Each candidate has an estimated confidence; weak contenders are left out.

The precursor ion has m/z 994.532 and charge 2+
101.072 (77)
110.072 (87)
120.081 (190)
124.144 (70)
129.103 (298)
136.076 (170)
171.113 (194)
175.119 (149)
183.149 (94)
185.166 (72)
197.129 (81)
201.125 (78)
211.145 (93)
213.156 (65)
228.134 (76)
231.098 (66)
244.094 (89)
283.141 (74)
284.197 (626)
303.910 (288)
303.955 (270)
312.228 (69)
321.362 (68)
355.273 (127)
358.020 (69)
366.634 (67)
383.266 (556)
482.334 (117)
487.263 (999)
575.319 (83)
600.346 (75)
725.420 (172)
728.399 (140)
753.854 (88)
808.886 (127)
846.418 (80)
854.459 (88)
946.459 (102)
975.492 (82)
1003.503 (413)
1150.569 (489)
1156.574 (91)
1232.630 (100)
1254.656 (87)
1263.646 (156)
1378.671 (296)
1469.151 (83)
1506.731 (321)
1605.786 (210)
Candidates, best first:
1) AVIVVQDIFGW[+31.9898]QLPNTR (prob. 90%)
Mods: dioxidation on W11
Chemical formula: C91H142N24O26
Theoretical neutral mass: 1987.0527 Da
Share of listed intensity explained: 67%
Backbone bonds with an ion: 12 of 16
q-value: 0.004
Source protein: Carboxymethylenebutenolidase homolog (Cmbl, Q8R1G2)
Observed mass: 1987.049 Da
Ions assigned: 175.119 -> y1 | 487.263 -> y4 | 600.346 -> y5 | 728.399 -> y6 | 1003.503 -> y8 | 1150.569 -> y9 | 1263.646 -> y10 | 1378.671 -> y11 | 1506.731 -> y12 | 1605.786 -> y13 | 171.113 -> b2 | 284.197 -> b3 | 383.266 -> b4 | 482.334 -> b5 | 725.420 -> b7 | 355.273 -> a4 | 183.149 -> LP-CO internal | 211.145 -> LP internal | 228.134 -> VQ internal | 244.094 -> QD internal | 312.228 -> VIV internal | 101.072 -> Imm-Q | 120.081 -> Imm-F

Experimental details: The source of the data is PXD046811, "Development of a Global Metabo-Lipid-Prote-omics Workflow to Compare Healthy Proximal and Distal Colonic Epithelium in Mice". This one is from Mus musculus. Sample conditions: genotype: wild type; health: healthy. Protease for the digest: trypsin. Acquisition details: instrument Q Exactive HF-X, fragmentation HCD.